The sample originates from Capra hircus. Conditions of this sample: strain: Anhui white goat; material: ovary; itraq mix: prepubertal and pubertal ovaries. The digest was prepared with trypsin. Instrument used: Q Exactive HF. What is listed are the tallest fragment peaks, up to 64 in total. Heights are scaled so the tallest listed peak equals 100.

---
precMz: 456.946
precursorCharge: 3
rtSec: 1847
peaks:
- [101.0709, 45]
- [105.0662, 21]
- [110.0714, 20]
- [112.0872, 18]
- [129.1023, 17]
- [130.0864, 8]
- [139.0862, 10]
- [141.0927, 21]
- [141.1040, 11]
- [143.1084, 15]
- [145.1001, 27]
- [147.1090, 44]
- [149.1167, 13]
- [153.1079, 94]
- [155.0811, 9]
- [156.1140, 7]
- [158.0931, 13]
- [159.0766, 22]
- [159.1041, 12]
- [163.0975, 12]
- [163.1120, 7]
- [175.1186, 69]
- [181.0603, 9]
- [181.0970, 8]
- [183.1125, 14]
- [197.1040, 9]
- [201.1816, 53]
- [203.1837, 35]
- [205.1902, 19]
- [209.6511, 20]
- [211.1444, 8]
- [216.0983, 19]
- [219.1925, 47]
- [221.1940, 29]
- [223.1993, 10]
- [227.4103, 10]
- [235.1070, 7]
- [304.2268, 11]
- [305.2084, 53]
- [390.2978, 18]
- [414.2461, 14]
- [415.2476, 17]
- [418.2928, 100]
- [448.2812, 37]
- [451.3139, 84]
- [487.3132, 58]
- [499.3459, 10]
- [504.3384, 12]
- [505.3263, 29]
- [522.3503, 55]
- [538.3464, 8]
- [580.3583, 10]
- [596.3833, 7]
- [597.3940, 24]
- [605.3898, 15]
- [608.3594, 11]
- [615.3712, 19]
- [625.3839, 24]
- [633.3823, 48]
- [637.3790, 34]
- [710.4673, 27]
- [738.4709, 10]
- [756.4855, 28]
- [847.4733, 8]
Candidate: [+304.2054]-LSQVDAK[+304.2054], 70% or [+304.2054]-ISQVDAK[+304.2054], 30%
The sequence fits with Ile and with Leu.
Observed mass: 1367.816 Da
Peak identities for the first candidate:
imm(Q): 101.07
tag ion: 305.21
a1: 390.30
b1: 418.29
y1: 451.31
b2-H2O: 487.31
y2-H2O: 504.34
b2: 505.33
y2: 522.35
a3: 605.39
b3-H2O: 615.37
b3: 633.38
y3: 637.38
b5: 847.47